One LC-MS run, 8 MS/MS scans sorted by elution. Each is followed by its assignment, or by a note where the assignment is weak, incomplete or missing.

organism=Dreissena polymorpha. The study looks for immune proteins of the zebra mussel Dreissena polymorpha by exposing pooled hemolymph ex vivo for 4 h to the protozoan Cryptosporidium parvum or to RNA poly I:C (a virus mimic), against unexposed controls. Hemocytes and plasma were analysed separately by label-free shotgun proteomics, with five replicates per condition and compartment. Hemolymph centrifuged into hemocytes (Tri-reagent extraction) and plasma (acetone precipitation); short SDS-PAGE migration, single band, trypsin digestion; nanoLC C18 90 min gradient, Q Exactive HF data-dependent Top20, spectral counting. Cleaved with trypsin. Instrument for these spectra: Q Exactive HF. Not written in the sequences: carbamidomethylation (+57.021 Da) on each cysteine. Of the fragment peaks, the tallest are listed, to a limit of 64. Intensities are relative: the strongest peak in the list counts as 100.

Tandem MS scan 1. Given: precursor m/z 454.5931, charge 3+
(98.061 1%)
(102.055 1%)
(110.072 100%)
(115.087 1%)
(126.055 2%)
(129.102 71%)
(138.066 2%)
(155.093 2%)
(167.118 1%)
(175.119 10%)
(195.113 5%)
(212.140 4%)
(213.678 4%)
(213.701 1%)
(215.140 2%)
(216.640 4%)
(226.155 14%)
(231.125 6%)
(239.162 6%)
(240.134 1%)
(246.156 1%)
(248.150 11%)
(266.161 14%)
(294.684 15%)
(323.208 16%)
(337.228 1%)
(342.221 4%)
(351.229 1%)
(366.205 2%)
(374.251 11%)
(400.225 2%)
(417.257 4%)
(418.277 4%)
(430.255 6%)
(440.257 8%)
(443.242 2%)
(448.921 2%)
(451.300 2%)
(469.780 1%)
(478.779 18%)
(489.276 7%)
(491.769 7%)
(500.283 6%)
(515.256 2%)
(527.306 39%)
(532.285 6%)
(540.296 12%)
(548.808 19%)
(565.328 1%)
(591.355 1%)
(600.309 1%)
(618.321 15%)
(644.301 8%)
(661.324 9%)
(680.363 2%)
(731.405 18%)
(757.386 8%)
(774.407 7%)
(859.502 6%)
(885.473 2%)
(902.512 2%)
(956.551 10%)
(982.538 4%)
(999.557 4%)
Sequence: HKPPKLEDK[Carbamyl]AR (favoured, 75%); else HKPPK[Carbamyl]LEDKAR (outside chance, 10%); else none of these (outside chance, 15%)
The doubt is over which residue is modified.
Peak identities (best match): 102.055: E immonium, 110.072: H immonium, 167.118: internal PP-CO, 175.119: y1+, 195.113: internal PP, 226.155: internal KP, 246.156: y2+, 248.150: b2-H2O+, 266.161: b2+, 294.684: b5++, 323.208: internal KPP, 342.221: b6-H2O++, 351.229: b6++, 400.225: y3-NH3+, 417.257: y3+, 443.242: b4-NH3+, 448.921: precursor-NH3+++, 451.300: internal KPPK, 491.769: y8-NH3++, 500.283: y8++, 515.256: y4-NH3+, 532.285: y4+, 540.296: y9-NH3++, 548.808: y9++, 644.301: y5-NH3+, 661.324: y5+, 680.363: internal PPKLED, 757.386: y6-NH3+, 774.407: y6+, 885.473: y7-NH3+, 902.512: y7+, 982.538: y8-NH3+, 999.557: y8+

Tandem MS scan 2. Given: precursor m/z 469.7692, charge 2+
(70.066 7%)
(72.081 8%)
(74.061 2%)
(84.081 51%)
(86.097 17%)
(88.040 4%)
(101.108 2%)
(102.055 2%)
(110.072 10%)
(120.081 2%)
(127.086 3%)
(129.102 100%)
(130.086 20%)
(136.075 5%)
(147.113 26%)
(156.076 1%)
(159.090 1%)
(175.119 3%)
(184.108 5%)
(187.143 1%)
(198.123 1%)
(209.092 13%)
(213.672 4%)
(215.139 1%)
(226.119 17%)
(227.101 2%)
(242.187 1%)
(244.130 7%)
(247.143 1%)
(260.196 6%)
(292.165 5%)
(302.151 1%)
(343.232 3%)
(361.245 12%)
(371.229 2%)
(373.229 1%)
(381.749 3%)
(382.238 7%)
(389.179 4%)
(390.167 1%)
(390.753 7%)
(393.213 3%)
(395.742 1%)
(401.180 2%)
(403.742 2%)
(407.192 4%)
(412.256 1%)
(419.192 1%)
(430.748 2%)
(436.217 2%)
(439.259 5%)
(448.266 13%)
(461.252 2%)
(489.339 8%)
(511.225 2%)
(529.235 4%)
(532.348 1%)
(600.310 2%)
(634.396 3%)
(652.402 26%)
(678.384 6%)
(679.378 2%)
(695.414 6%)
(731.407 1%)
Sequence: DKYK[Carbamyl]TLK (probable, 90%)
Modified residues: carbamylation on K4
Molecular formula: C42H71N11O13
From protein: FERM domain-containing protein (DPMN_055454, A0A9D4CQT9)
Organism: Dreissena polymorpha
Peak identities: 74.061: T immonium, 84.081: K-NH3 immonium, 86.097: L/I immonium, 88.040: a1+, 101.108: K immonium, 129.102: y1-H2O+, 130.086: y1-NH3+, 136.075: Y immonium, 147.113: y1+, 226.119: b2-H2O+, 227.101: b2-NH3+, 242.187: y2-H2O+, 244.130: b2+, 260.196: y2+, 343.232: y3-H2O+, 361.245: y3+, 389.179: b3-H2O+, 390.167: b3-NH3+, 403.742: y6-NH3++, 407.192: b3+, 412.256: y6++, 436.217: internal YK[Carbamyl]T, 461.252: precursor-NH3++, 532.348: y4+, 678.384: y5-NH3+, 695.414: y5+

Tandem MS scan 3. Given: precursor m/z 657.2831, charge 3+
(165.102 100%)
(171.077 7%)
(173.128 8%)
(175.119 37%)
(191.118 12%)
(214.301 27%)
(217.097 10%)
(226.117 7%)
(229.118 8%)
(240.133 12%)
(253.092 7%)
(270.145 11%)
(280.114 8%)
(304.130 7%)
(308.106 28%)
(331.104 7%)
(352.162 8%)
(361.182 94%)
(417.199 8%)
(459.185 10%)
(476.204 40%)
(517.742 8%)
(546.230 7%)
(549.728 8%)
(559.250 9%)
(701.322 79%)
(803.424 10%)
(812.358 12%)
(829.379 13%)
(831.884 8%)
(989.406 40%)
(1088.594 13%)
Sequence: FCSTVEEKCQPQN[Deamidated]GER (secure, 98%)
Modified residues: deamidation on N13
Molecular formula: C79H124N24O31S2
From protein: VWFA domain-containing protein (DPMN_143807, A0A9D4JKC9)
Organism: Dreissena polymorpha
Peak identities: 175.119: y1+, 226.117: internal QP, 229.118: internal VE, 280.114: a2+, 308.106: b2+, 361.182: y3+, 417.199: internal STVE, 459.185: y4-NH3+, 476.204: y4+, 546.230: internal EKCQ, 559.250: y9++, 701.322: y6+, 812.358: y7-NH3+, 829.379: y7+, 989.406: y8+

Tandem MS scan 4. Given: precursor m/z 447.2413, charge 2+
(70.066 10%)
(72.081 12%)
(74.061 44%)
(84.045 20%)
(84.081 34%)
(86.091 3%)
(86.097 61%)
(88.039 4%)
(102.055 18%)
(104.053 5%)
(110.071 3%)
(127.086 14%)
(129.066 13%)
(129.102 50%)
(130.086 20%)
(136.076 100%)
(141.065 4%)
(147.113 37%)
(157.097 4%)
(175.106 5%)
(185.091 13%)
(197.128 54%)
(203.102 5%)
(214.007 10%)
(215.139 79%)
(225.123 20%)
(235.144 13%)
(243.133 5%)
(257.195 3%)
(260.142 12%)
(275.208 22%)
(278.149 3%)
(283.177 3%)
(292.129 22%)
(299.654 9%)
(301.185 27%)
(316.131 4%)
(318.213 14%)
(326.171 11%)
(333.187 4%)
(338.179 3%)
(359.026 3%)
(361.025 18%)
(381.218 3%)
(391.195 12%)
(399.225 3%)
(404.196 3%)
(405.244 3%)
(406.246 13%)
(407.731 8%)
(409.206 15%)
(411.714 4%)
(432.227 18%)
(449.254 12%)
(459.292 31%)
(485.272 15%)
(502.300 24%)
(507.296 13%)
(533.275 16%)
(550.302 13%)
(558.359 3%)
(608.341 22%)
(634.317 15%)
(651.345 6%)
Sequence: ELTTMK[Carbamyl]K (probable, 85%); else none of these (outside chance, 15%)
Modified residues: carbamylation on K6
Molecular formula: C37H68N10O13S
From protein: Myosin motor domain-containing protein (DPMN_026642, A0A9D4RDQ0)
Organism: Dreissena polymorpha
Peak identities: 74.061: T immonium, 84.045: E-H2O immonium, 84.081: K-NH3 immonium, 86.097: L/I immonium, 102.055: a1+, 104.053: M immonium, 129.102: y1-H2O+, 130.086: y1-NH3+, 147.113: y1+, 215.139: a2+, 225.123: b2-H2O+, 243.133: b2+, 301.185: y2-NH3+, 318.213: y2+, 326.171: b3-H2O+, 404.196: internal TMK[Carbamyl], 432.227: y3-NH3+, 449.254: y3+, 533.275: y4-NH3+, 550.302: y4+, 634.317: y5-NH3+, 651.345: y5+

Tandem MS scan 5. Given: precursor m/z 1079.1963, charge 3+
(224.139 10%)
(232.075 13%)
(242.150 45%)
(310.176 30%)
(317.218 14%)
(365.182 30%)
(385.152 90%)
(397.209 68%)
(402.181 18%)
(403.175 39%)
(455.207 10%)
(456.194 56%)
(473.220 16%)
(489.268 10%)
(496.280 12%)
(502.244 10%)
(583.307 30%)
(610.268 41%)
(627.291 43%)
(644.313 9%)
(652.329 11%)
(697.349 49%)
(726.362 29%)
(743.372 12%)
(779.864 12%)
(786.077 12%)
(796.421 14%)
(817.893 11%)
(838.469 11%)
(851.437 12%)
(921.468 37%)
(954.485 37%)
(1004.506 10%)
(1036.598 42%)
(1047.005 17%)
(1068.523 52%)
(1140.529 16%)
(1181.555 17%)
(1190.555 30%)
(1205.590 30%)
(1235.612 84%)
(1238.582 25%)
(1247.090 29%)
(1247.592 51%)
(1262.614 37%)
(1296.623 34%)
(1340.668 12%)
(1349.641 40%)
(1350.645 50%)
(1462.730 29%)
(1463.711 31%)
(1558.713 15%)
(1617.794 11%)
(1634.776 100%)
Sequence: not identified

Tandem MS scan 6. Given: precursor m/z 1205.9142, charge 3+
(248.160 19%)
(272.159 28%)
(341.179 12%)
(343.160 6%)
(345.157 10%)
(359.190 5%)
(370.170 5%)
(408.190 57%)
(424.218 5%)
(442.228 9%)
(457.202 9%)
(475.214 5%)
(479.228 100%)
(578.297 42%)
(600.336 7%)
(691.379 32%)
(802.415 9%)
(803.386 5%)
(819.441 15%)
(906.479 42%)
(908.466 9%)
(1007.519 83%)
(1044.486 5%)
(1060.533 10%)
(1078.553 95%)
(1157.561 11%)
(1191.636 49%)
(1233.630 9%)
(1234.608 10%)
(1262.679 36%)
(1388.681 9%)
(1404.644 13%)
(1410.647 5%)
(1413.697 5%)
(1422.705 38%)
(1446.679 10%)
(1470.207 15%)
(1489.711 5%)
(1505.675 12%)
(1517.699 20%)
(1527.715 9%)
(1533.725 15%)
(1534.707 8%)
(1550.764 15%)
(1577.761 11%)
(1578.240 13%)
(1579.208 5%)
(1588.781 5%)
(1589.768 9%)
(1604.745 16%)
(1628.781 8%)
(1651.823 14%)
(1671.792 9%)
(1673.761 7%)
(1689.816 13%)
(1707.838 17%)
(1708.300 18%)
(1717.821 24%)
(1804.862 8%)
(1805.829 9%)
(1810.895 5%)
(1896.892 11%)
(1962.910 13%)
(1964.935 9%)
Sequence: unknown

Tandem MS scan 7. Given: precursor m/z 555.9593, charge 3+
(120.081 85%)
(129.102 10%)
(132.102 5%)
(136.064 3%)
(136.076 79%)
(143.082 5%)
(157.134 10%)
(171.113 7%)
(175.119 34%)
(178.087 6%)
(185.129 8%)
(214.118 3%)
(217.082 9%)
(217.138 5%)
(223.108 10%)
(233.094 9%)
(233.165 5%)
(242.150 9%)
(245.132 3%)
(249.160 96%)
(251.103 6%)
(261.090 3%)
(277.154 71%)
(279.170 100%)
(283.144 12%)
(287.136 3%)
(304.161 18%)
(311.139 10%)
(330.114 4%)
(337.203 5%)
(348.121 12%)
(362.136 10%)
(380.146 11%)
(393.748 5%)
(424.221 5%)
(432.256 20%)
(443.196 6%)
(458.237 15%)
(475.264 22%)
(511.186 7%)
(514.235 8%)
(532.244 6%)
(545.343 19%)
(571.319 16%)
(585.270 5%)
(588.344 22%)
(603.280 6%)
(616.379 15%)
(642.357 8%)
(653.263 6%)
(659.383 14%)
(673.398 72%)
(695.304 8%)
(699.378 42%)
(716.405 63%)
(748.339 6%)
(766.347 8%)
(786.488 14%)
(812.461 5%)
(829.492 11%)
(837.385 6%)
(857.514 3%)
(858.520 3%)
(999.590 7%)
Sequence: YSEMIAAALGALK[Carbamyl]ER (probable, 90%)
Modified residues: carbamylation on K13
Molecular formula: C72H120N20O23S
Peak identities: 136.076: Y immonium, 175.119: y1+, 214.118: internal AAA, 223.108: a2+, 233.094: b2-H2O+, 242.150: internal ALG, 251.103: b2+, 287.136: y2-NH3+, 304.161: y2+, 330.114: internal SEM-H2O, 348.121: internal SEM, 362.136: b3-H2O+, 380.146: b3+, 458.237: y3-NH3+, 475.264: y3+, 511.186: b4+, 571.319: y4-NH3+, 588.344: y4+, 642.357: y5-NH3+, 659.383: y5+, 695.304: b6+, 699.378: y6-NH3+, 716.405: y6+, 748.339: b7-H2O+, 766.347: b7+, 812.461: y7-NH3+, 829.492: y7+, 837.385: b8+

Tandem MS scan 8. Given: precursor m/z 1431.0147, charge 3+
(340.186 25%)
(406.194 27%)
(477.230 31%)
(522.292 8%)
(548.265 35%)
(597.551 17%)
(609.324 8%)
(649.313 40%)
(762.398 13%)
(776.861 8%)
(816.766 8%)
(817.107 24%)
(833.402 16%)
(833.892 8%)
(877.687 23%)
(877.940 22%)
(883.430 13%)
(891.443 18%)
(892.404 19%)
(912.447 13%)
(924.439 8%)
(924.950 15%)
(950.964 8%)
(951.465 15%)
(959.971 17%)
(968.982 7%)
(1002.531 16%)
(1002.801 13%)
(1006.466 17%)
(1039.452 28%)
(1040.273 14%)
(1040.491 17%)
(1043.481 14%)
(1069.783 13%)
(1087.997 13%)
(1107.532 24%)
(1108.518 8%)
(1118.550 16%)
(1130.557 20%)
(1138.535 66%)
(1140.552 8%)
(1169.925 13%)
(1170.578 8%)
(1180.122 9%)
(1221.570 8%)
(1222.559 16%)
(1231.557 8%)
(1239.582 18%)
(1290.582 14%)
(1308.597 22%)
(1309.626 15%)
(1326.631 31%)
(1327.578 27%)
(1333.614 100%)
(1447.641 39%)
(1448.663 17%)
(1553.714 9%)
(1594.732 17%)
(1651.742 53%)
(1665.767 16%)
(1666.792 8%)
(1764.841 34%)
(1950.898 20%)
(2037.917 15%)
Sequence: no confident match